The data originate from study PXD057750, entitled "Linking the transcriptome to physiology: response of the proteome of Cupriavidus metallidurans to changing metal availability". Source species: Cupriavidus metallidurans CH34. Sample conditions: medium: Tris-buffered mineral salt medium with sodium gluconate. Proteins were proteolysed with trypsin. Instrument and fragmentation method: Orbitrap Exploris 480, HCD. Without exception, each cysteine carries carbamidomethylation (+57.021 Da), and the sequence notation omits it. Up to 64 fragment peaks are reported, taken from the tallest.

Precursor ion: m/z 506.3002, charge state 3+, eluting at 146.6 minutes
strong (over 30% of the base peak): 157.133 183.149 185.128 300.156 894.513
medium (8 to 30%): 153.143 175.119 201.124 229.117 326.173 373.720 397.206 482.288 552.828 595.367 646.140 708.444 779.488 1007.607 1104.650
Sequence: AIDLPLN(deam)ALLHGLR, very high, 99%
Modifications: deamidation on N7
Calculated mass: 1515.8773 Da
Precursor mass error: +1.0 ppm
Matched intensity: 87%
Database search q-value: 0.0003
Protein match: UDP-N-acetylmuramoylalanine--D-glutamate ligase (murD, Q1LIM4)
Residues: 340-353
Precursor neutral mass: 1515.879 Da
Order taken from the database: A1-I2, H11-L13
Interpreted peaks:
  157.133 a2
  175.119 y1
  185.128 b2
  201.124 int ID-28
  229.117 int ID
  300.156 b3
  326.173 int DLP
  397.206 int PLN(deam)A
  482.288 y4
  552.828 y10(2+)
  595.367 y5
  708.444 y6
  779.488 y7
  894.513 y8
  1007.607 y9
  1104.650 y10